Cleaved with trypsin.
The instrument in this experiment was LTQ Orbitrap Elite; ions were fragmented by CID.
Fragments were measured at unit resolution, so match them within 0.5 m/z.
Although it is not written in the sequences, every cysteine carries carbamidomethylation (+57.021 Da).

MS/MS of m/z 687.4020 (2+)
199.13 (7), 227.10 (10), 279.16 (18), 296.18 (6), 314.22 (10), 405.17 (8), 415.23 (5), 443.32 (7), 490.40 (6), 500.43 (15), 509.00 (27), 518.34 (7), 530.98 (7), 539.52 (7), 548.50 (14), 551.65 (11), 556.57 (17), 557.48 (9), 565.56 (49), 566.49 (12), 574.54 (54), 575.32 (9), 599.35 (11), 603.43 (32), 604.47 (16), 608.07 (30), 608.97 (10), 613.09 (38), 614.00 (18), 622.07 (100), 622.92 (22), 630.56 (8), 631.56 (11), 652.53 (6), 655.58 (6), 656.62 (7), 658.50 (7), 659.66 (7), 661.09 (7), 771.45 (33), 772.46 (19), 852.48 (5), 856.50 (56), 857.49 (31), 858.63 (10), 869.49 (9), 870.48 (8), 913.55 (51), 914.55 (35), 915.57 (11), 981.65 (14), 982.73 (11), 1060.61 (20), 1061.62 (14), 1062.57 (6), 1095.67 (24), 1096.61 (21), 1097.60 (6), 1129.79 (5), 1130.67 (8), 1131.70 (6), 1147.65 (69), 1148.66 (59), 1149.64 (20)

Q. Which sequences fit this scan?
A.
1. IISFGPRPLNFL (high, 99%)

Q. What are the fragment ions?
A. 622.07 b11(2+) or y11-H2O(2+), 1147.65 y10, 1148.66 y10 M+1, 856.50 y7, 574.54 y10(2+), 913.55 y8, 914.55 y8 M+1, 771.45 b7, 603.43 y5, 857.49 y7 M+1, 1095.67 b10, 1096.61 b10 M+1, 1060.61 y9, 772.46 b7 M+1, 279.16 y2, 604.47 y5 M+1, 500.43 b5-H2O, 548.50 b10(2+), 981.65 b9, 1061.62 y9 M+1, 314.22 b3, 227.10 b2, 1130.67 y10-NH3, 199.13 a2, 530.98 y9(2+), 518.34 b5, 443.32 b4-H2O, 490.40 a5, 1131.70 y10-NH3 M+1, 296.18 b3-H2O

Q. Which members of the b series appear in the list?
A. b2, b3, b5, b7, b9 and b10.

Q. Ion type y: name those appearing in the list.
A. y2, y5, y7, y8, y9 and y10.

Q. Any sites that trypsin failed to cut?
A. No missed cleavages.

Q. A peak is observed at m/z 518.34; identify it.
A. m/z 518.34 is labelled b5, which refers to the first 5 residues (IISFG), charge 1+.